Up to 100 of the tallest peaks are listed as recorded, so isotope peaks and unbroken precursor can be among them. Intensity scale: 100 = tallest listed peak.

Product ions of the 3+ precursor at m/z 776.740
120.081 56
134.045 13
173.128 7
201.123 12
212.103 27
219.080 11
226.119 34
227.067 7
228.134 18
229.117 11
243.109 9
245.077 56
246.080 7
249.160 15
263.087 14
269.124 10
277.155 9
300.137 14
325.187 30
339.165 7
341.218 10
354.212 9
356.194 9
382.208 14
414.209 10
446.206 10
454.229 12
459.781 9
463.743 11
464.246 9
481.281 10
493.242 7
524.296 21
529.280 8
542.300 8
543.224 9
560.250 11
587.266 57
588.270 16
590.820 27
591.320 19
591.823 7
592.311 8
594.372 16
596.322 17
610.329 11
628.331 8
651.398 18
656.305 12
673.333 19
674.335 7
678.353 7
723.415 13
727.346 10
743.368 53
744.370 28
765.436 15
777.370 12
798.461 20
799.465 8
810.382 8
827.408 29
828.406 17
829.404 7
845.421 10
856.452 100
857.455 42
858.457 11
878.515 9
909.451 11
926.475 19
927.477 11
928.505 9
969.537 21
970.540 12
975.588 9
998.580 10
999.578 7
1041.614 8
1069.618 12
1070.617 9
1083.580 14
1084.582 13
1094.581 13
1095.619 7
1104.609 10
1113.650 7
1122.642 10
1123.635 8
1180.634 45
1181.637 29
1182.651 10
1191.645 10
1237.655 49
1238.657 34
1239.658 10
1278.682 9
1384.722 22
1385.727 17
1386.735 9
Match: MSVQNLATVFGPNILRPQVED (firm)
Mods: none
Elemental formula: C102H166N28O32S
Matched intensity: 73%
Protein match: Rho GTPase-activating protein 22 (ARHGAP22, Q7Z5H3)
Protein positions: 303-323
Species: Homo sapiens
Peak assignments:
134.045 → y1
263.087 → y2
587.266 → y5
743.368 → y6
856.452 → y7
969.537 → y8
1083.580 → y9
1180.634 → y10
590.820 → y10++
1237.655 → y11
1384.722 → y12
219.080 → b2
446.206 → b4
560.250 → b5
673.333 → b6
845.421 → b8
245.077 → y2-H2O
610.329 → y11-H2O++
300.137 → b3-H2O
543.224 → b5-NH3
656.305 → b6-NH3
727.346 → b7-NH3
827.408 → b8-H2O
926.475 → b9-H2O
173.128 → TV-CO internal
201.123 → TV internal
212.103 → PN internal
226.119 → PQ internal
228.134 → VQ internal
229.117 → VE internal
243.109 → QN internal
269.124 → GPN internal
325.187 → PNI internal
341.218 → NIL internal
356.194 → QNL internal
382.208 → GPNI internal
454.229 → PQVE internal
594.372 → PNILR internal
120.081 → imm(F)
246.080 → y2-H2O iso1
588.270 → y5 iso1
591.320 → y10++ iso1
591.823 → y10++ iso2
674.335 → b6 iso1
744.370 → y6 iso1
828.406 → b8-H2O iso1
829.404 → b8-H2O iso2
857.455 → y7 iso1
858.457 → y7 iso2
927.477 → b9-H2O iso1
970.540 → y8 iso1
1084.582 → y9 iso1
1181.637 → y10 iso1
1238.657 → y11 iso1
1239.658 → y11 iso2
1385.727 → y12 iso1
1386.735 → y12 iso2

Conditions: The material is from Homo sapiens. Fragment ions were generated by HCD.